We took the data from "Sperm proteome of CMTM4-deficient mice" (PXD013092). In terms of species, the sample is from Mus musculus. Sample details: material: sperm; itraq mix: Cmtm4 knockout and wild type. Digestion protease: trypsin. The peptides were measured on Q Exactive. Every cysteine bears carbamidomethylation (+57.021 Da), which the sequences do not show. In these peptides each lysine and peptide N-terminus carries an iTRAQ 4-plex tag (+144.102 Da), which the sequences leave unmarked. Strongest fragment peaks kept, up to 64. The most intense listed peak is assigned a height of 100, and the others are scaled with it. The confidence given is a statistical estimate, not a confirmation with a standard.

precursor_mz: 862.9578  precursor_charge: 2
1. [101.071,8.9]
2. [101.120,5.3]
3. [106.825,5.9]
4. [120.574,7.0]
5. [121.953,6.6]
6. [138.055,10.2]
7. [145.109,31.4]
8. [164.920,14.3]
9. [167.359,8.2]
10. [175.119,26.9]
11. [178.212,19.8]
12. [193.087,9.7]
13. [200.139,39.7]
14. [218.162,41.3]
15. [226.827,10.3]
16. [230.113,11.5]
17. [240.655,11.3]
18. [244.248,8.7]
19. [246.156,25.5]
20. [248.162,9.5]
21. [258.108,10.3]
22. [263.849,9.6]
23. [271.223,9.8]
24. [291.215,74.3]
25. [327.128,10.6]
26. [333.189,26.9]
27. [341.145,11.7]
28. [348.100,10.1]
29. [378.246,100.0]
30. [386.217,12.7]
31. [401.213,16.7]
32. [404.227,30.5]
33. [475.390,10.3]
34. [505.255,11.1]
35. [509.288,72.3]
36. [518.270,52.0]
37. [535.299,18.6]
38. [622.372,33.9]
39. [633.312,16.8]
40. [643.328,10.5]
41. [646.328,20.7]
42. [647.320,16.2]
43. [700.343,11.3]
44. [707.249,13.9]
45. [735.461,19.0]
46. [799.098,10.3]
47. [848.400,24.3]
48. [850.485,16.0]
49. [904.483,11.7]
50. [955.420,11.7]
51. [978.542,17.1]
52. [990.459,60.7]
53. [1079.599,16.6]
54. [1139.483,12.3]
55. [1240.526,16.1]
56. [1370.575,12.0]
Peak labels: 101.071: Imm-Q; 145.109: cleaved tag; 218.162: a(1); 230.113: int(QT); 246.156: b(1); 291.215: y(1); 333.189: b(2); 378.246: y(2); 386.217: b(3)-H2O; 404.227: b(3); 509.288: y(3); 518.270: b(4); 622.372: y(4); 646.328: b(5); 735.461: y(5); 850.485: y(6); 978.542: y(7); 990.459: b(8); 1079.599: y(8)
First choice: TSANQTQDIIMSK [near certain, 99%]
PTMs: only the fixed ones
Mass error: -0.4 ppm
Matched intensity: 58%
Taxon: Mus musculus
Observed mass: 1723.901 Da
Residues the ladder does not order: none